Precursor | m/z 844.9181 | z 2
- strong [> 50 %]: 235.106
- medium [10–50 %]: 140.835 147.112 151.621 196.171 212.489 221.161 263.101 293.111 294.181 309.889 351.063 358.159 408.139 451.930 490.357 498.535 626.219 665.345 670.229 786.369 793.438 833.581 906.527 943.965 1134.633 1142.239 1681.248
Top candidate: DFYEDLLKLEEFK 99%
Modified residues: none
Theoretical neutral mass: 1687.8345 Da
Mass error: -7.6 ppm
Matched intensity: 62%
Bonds covered: 8 of 12
Precursor neutral mass: 1687.822 Da
Order not fixed by the main ion series: D1-F2, Y3-E4, L9-E11
Marked peaks: 147.112 is y1, 235.106 is a2, 263.101 is b2, 293.111 is internal-YE, 294.181 is y2, 358.159 is internal-EDL, 408.139 is internal-YED, 665.345 is y5, 670.229 is b5, 793.438 is y6, 906.527 is y7, 1134.633 is y9

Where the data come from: The sample comes from Flavobacterium johnsoniae UW101. Conditions of this sample: strain: UW101; material: soluble fraction; extract: SDS-PAGE gel bands, trypsin digest. Cleaved with trypsin. MS instrument: Orbitrap Fusion Lumos.